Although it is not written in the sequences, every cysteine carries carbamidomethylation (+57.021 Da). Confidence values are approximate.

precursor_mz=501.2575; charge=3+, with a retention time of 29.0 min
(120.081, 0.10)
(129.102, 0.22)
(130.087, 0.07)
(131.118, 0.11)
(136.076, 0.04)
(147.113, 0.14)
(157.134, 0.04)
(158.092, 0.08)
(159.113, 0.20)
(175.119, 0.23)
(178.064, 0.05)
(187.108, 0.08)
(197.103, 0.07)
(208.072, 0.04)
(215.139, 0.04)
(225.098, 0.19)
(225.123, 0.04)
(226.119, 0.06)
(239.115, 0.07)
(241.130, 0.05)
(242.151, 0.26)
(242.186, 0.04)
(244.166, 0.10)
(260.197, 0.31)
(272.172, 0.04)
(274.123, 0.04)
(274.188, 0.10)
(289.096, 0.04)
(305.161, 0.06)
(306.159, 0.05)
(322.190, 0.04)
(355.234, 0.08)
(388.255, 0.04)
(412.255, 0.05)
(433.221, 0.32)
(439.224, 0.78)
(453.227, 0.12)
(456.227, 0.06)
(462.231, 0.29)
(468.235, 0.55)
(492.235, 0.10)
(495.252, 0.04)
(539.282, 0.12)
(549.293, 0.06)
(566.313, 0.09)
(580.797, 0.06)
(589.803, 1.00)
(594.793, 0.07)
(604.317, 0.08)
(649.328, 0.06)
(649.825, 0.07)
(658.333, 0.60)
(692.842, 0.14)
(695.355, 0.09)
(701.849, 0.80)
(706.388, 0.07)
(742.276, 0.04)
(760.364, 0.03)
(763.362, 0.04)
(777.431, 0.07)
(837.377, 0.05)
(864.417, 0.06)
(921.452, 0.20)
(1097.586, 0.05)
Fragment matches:
immonium F 120.081
y1-NH3 158.092
a2 159.113
y1 175.119
b2 187.108
internal-SH-CO 197.103
internal-SH 225.098
internal-HT 239.115
y2-NH3 305.161
b3-H2O 306.159
y2 322.190
y10+++ 439.224
y3 453.227
y11+++ 468.235
p-H2O+++ 495.252
y8++ 539.282
y4 566.313
y9-H2O++ 580.797
y9++ 589.803
y10-H2O++ 649.328
y10-NH3++ 649.825
y10++ 658.333
y11-H2O++ 692.842
y5 695.355
y11++ 701.849
y7 921.452
Peptide matches:
1) VSHTRPEEIMFR	0.99
Formula: C65H104N20O19S
Precursor mass error: -0.0 ppm
Share of listed intensity explained: 63%
Cleavages seen: 10 of 11
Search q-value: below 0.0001
Protein's organism: Dicentrarchus labrax

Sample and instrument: In terms of species, the sample is from Dicentrarchus labrax. Sample details: material: blood serum. The digesting enzyme was trypsin. Source instrument: Orbitrap Exploris 480.